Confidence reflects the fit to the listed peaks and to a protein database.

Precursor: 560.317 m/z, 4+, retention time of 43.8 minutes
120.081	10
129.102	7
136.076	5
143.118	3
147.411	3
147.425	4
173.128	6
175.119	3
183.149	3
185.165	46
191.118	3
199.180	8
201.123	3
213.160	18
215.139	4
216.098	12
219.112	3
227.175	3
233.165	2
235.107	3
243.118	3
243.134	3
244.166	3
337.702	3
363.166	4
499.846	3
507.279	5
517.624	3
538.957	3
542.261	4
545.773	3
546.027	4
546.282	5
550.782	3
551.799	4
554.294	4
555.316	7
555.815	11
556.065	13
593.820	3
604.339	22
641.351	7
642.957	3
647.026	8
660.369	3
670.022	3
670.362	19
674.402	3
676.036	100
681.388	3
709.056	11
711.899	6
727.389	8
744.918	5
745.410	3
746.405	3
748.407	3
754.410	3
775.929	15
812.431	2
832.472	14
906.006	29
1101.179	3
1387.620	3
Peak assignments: {"y1": 175.119, "y6": 727.389, "y6(3+)": 243.134, "y12(2+)": 711.899, "y13(2+)": 775.929, "y13(3+)": 517.624, "y14(2+)": 832.472, "y14(3+)": 555.316, "y15(2+)": 906.006, "y15(3+)": 604.339, "y16(3+)": 647.026, "y17(3+)": 676.036, "y17(4+)": 507.279, "y18(3+)": 709.056, "b2": 213.160, "a2": 185.165, "p-18(4+)": 555.815, "p-17(4+)": 556.065, "internal SI-28": 173.128, "internal SI": 201.123, "internal IT": 215.139, "internal SQ": 216.098, "internal SQF": 363.166, "immonium F": 120.081}
Best candidate: LVSQFIQNRIQAITNHSIR
Confidence: confident, 99%
Elemental formula: C98H164N32O28; Share of listed intensity explained: 70%; Bond coverage: 9 of 18; Measured neutral mass: 2237.239 Da

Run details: Sample conditions: run type: standard. Fragmentation by HCD. Origin: chemical peptide synthesis.